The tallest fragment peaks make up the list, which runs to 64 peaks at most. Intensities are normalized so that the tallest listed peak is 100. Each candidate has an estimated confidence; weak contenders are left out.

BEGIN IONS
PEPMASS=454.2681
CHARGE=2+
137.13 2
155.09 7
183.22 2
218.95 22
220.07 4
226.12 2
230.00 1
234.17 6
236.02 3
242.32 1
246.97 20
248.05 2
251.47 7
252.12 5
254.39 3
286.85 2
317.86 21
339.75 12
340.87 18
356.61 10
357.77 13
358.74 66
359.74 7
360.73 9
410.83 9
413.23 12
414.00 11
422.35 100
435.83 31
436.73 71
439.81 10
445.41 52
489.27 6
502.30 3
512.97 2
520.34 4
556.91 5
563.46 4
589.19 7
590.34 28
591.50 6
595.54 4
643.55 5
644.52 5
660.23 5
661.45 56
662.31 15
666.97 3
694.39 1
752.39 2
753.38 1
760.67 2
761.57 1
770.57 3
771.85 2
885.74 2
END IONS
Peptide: M(+15.99)VATTK(+8.01)PK(+8.01) [0.99]
Mods: oxidation on M1, a heavy SILAC label on K6 and a heavy SILAC label on K8; Explained intensity: 33%; Protein's organism: Homo sapiens; Measured neutral mass: 906.522 Da
Fragment ions: y6 661.45, parent-H2O 2+ 445.41, y5 590.34, a2 218.95, b2 246.97, y6 isotope 662.31, y1 155.09, y4 489.27, y2-H2O 234.17, y5 isotope 591.50, y2 252.12, b5 520.34, b5-H2O 502.30, y1-H2O 137.13, b7 753.38

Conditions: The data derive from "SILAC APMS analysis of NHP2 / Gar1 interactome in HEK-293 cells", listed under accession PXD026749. Origin (species): Homo sapiens. Triple SILAC (K0R0 control, K4R6 GFP-NHP2, K8R10 GFP-GAR1) HEK293 Flp-In T-REx cells; GFP-Trap IP, pooled beads, SDS elution, SDS-PAGE, 10 gel slices, in-gel trypsin digestion; nanoLC-MS/MS on LTQ Orbitrap Elite with CID ion-trap MS/MS. Peptides were generated by digestion with trypsin. Spectrometer: LTQ Orbitrap Elite. Expect fragment mass errors of up to 0.5 m/z.